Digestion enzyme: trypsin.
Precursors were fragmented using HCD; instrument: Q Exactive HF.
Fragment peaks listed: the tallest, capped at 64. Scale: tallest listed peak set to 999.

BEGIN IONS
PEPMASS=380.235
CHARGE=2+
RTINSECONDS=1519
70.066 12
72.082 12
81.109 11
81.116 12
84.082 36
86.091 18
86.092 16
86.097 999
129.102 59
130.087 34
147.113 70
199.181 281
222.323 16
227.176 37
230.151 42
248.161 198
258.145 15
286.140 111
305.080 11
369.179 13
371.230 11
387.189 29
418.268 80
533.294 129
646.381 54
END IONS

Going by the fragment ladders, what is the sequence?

The precursor has m/z 380.235 and charge 2+, which gives a neutral mass of 758.455 Da.

Stepping through the y ions from the C-terminus, beginning from water plus a proton (19.018):
y1 147.113: +128.095 = K
y2 248.161: +101.048 = T
y4 418.268: +170.107 = a mass that would fit A + V, or G + L/I
y5 533.294: +115.026 = D
y6 646.381: +113.087 = L/I
Mass difference, last y ion to MH+: 113.08 = L/I

Combined: LLD<gap 170.107>TK. These steps give only the mass of each gap. Read L as L or I.

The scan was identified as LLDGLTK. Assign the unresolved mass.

GL accounts for the 170.107 gap (calc. 170.106).
Its calculated mass is 758.454 Da, and the precursor gives 758.455.

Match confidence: 98%
Peak identities:
84.082 immonium K-NH3
86.097 immonium L/I
129.102 y1-H2O
130.087 y1-NH3
147.113 y1
199.181 a2
227.176 b2
230.151 y2-H2O
248.161 y2
258.145 y5-H2O^2+
286.140 LDG internal
371.230 p-H2O^2+
387.189 DGLT internal
418.268 y4
533.294 y5
646.381 y6